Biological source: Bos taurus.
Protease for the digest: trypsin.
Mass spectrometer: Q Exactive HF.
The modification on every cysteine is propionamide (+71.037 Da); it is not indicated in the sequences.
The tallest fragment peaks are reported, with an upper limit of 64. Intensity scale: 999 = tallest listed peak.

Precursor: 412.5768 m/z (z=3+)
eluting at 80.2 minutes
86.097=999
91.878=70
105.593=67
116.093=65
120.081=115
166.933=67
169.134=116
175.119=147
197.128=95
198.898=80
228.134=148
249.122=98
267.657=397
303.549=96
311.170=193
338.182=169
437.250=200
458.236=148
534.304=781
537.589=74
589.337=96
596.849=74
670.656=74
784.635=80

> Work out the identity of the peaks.
m/z 86.097: Imm-L/I
m/z 534.304: y4+
m/z 267.657: y4++
m/z 437.250: y3+
m/z 311.170: b3-H2O+
m/z 338.182: y2+
m/z 458.236: b4-H2O+
m/z 228.134: b2+
m/z 175.119: y1+
m/z 169.134: int PV-CO
m/z 120.081: Imm-F
m/z 249.122: int TF
m/z 589.337: b5+
m/z 197.128: int PV

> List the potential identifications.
{"NLTFLLPVYR": 0.99}

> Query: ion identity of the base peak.
That's Imm-L/I at m/z 86.097, in other words the immonium ion of leucine or isoleucine.